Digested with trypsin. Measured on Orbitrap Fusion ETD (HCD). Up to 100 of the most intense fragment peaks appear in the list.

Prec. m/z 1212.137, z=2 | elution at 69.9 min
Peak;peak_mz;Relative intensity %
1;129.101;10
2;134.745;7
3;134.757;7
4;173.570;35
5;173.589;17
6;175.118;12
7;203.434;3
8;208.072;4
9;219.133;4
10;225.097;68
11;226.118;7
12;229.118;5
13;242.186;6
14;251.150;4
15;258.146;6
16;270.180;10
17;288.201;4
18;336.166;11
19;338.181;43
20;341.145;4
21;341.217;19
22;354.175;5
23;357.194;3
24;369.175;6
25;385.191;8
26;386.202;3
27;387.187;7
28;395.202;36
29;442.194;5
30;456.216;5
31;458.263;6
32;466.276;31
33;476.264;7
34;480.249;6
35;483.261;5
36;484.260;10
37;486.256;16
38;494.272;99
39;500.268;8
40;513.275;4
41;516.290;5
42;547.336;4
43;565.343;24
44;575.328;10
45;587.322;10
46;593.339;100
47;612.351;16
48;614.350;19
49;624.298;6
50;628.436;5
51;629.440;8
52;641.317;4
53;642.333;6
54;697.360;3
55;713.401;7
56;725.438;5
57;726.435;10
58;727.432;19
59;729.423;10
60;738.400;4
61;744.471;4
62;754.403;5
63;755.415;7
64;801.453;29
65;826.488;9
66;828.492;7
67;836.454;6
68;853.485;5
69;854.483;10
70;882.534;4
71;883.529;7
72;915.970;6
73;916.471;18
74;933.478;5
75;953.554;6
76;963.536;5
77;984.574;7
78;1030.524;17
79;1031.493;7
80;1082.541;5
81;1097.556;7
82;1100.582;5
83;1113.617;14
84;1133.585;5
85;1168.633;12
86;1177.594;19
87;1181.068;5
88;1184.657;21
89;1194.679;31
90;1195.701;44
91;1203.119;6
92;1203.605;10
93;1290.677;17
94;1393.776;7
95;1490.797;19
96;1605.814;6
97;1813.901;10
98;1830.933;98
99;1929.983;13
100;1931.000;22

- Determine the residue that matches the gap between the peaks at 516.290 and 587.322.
  Here the gap is 71.032, a match for alanine (A) with its residue mass of 71.037.

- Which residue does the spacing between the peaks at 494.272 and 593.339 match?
  Spacing 99.067 -> valine (V), residue mass 99.068.

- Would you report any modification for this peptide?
  None.

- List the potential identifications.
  {"SHIGVVPQDTVLFNDTIANNIR": 0.99}

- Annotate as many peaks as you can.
  175.118,y1
225.097,b2
226.118,int PQ
251.150,int HI
270.180,int IGV
288.201,y2
338.181,b3
341.145,int PQD
395.202,b4
442.194,int PQDT
466.276,a5
476.264,b5-H2O
494.272,b5
516.290,y4
565.343,a6
575.328,b6-H2O
587.322,y5
593.339,b6
754.403,b14++
801.453,y7
915.970,y16++
933.478,b9
1030.524,y9
1133.585,b11
1177.594,y10
1203.119,parent-H2O++
1290.677,y11
1490.797,y13
1605.814,y14
1813.901,y16-NH3
1830.933,y16
1929.983,y17
1931.000,y17 M+1

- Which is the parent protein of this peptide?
  ATP-binding cassette sub-family B member 6 (Abcb6, Q9DC29), residues 664 to 685.